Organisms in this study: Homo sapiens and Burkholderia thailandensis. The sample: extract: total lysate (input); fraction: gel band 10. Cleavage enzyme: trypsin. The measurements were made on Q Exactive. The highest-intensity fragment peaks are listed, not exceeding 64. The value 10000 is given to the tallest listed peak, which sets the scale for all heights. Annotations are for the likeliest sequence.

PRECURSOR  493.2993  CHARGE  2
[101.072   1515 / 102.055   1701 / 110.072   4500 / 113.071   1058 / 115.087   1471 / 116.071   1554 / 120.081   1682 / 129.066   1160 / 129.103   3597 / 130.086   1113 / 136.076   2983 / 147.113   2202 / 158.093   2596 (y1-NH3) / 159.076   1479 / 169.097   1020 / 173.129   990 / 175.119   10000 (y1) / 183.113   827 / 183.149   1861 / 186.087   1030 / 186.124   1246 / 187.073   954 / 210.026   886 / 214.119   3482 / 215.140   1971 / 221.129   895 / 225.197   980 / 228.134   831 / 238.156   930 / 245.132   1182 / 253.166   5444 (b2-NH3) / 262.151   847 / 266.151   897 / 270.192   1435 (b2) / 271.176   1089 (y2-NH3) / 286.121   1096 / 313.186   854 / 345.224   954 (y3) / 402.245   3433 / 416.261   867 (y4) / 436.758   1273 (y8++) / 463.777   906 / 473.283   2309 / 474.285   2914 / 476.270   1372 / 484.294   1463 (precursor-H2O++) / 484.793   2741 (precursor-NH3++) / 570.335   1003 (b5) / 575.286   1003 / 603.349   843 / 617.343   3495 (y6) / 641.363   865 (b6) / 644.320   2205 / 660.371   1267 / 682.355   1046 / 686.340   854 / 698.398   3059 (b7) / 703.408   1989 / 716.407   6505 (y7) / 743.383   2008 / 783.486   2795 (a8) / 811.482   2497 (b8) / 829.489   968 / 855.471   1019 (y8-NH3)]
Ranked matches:
- LRVSNAGLR - 0.99
Chemical formula: C41H76N16O12
Precursor mass error: +1.2 ppm
Share of listed intensity explained: 41%
Bond coverage: 7 of 8
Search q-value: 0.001
Taxon: Burkholderia thailandensis
Residues whose order the peaks leave open: S4-N5